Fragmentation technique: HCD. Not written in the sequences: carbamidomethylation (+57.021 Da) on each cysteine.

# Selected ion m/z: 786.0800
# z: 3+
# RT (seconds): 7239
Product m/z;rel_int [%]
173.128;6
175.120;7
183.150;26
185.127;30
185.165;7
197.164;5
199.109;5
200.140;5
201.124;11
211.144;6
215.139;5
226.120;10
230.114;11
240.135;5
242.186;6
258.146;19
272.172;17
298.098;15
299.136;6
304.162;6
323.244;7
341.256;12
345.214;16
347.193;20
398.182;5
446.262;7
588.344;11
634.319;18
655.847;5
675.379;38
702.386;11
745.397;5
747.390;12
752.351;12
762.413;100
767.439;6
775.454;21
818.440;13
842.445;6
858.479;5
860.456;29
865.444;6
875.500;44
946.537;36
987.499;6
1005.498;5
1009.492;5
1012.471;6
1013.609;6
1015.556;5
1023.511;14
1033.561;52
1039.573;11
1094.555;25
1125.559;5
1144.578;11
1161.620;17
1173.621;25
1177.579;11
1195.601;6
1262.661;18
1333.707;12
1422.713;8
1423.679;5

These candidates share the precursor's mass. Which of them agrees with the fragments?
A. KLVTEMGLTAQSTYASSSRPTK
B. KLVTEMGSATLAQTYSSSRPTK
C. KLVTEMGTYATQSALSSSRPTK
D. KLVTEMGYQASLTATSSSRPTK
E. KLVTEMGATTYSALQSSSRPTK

Answer: C
The number of matched b and y ions is 7 for A, 7 for B, 17 for C, 9 for D and 9 for E.

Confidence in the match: 99%
What each peak is:
| m/z | ion |
|---|---|
| 173.128 | int(VT-CO) |
| 185.127 | int(AL) |
| 199.109 | int(PT) |
| 201.124 | int(VT) |
| 230.114 | int(TQ) |
| 242.186 | b2 |
| 323.244 | b3-H2O |
| 341.256 | b3 |
| 345.214 | y3 |
| 588.344 | y5 |
| 675.379 | y6 |
| 702.386 | b6 |
| 762.413 | y7 |
| 842.445 | b8-H2O |
| 858.479 | y8-NH3 |
| 860.456 | b8 |
| 875.500 | y8 |
| 946.537 | y9 |
| 1005.498 | b9-H2O |
| 1015.556 | y10-H2O |
| 1023.511 | b9 |
| 1033.561 | y10 |
| 1094.555 | b10 |
| 1161.620 | y11 |
| 1177.579 | b11-H2O |
| 1195.601 | b11 |
| 1262.661 | y12 |
| 1333.707 | y13 |